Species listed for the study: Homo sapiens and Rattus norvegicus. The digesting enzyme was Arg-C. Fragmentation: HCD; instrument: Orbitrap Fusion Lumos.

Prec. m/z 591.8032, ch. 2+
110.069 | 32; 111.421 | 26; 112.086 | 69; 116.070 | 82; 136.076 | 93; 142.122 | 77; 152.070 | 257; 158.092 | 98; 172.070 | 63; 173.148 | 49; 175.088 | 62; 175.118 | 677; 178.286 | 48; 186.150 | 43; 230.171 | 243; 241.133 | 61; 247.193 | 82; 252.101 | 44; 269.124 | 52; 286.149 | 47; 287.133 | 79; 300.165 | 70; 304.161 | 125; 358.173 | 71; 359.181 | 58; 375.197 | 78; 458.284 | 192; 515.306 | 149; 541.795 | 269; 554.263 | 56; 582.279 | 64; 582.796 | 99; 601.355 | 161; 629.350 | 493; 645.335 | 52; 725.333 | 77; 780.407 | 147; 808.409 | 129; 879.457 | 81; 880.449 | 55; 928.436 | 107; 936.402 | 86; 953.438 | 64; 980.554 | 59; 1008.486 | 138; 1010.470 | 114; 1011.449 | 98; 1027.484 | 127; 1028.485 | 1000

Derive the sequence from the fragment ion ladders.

The precursor m/z of 591.8032 at charge 2+ translates to a neutral mass of 1181.592 Da.

For the y series, read from the C-terminus and start from water plus a proton (19.018):
y1 175.118: +156.100 = R
y2 304.161: +129.043 = E
y4 554.263: +250.102 = perhaps S + Y (order unknown)
y6 725.333: +171.070 = perhaps G + N (order unknown)
What remains between the final y ion and the whole peptide (MH+)? 457.27 = perhaps D + L/I, or E + V, or M + P, or N + N, after taking off the terminal +229.16 (order unknown)

b ladder from the N-terminus, baseline proton = 1.007:
b(n) 458.284: +457.277 = perhaps D + L/I, or E + V, after taking off the terminal +229.16 (order unknown)
b(n) 515.306: +57.022 = G
b(n) 629.350: +114.044 = N
b(n) 879.457: +250.107 = perhaps S + Y (order unknown)
b(n) 1008.486: +129.029 = E
Subtract the last b ion from the whole peptide (MH+, less water): 156.10 = R

These singly charged ions give only part of the sequence: <gap 457.277>GN<gap 250.107>ER.

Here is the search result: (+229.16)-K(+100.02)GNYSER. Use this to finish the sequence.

(+229.16)-K(+100.02) weighs 457.274, for the gap of 457.277.
YS weighs 250.095, for the gap of 250.107.
The peptide's calculated mass is 1181.588 Da.

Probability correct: 90%
Fragment assignments:
- 175.118: y(1)
- 629.350: b(3)
- 230.171: tag ion
- 458.284: b(1)
- 601.355: a(3)
- 515.306: b(2)
- 1008.486: b(6)
- 304.161: y(2)
- 582.796: p-H2O++
- 158.092: y(1)-NH3
- 136.076: Y immonium
- 879.457: b(5)
- 287.133: y(2)-NH3
- 725.333: y(6)
- 112.086: R-NH3 immonium
- 554.263: y(4)
- 269.124: y(4)-NH3++
- 286.149: y(2)-H2O